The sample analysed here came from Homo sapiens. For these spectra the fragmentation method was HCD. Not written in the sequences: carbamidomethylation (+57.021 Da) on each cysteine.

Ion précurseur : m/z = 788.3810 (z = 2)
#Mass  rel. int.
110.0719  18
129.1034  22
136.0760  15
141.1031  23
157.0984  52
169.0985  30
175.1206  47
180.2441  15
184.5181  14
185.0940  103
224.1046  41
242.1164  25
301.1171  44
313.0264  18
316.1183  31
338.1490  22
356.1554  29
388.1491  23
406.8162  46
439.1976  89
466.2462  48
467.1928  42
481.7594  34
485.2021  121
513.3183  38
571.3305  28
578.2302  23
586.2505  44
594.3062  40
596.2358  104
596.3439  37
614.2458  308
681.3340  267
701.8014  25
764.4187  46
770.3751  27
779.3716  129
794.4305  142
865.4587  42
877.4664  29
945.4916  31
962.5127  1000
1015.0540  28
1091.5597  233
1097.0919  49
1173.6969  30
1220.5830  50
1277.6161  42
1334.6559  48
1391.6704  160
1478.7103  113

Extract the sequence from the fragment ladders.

Precursor m/z 788.3810 at 2+ works out to 1574.747 Da neutral mass.

y ions, from the C-terminus, starting at water plus a proton (19.018):
y1 175.1206: +156.1028 = R
y3 466.2462: +291.1256 = perhaps Q + Y (order unknown)
y4 594.3062: +128.0600 = Q
y5 681.3340: +87.0278 = S
y6 794.4305: +113.0965 = L/I
y7 865.4587: +71.0282 = A
y8 962.5127: +97.0540 = P
y9 1091.5597: +129.0470 = E
y10 1220.5830: +129.0233 = E
y11 1277.6161: +57.0331 = G
y12 1334.6559: +57.0398 = G
y13 1391.6704: +57.0145 = G
y14 1478.7103: +87.0399 = S
From: last y ion; to: whole peptide (MH+); difference: 97.04 = P

b ladder, read from the N-terminal end, beginning with a proton (1.007):
b2 185.0940: +184.0867 = perhaps P + S (order unknown)
b3 242.1164: +57.0224 = G
b? 356.1554: +114.0390 = a gap consistent with N, or G + G
b? 485.2021: +129.0467 = E
b? 614.2458: +129.0437 = E

Together the steps give PSGGGEEPALSQ[gap 291.1256]R, with each open stretch written as its mass. Mass does not tell L from I, so L stands for either.

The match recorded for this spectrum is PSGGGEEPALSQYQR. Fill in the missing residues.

291.1256: YQ, 291.122 by calculation
Whole peptide: calculated 1574.732 Da, measured 1574.747.

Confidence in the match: 0.99
Fragment matches: 136.0760: Imm-Y, 141.1031: internal PA-CO, 157.0984: a(2), 169.0985: internal PA, 175.1206: y(1), 185.0940: b(2), 224.1046: b(3)-H2O, 242.1164: b(3), 301.1171: internal GGGE, 316.1183: internal GEE, 338.1490: b(5)-H2O, 356.1554: b(5), 466.2462: y(3), 467.1928: b(6)-H2O, 481.7594: y(8)^2, 485.2021: b(6), 586.2505: a(7), 594.3062: y(4), 596.2358: b(7)-H2O, 614.2458: b(7), 681.3340: y(5), 779.3716: precursor-H2O^2, 794.4305: y(6), 865.4587: y(7), 945.4916: y(8)-NH3, 962.5127: y(8), 1091.5597: y(9), 1220.5830: y(10), 1277.6161: y(11), 1334.6559: y(12), 1391.6704: y(13), 1478.7103: y(14)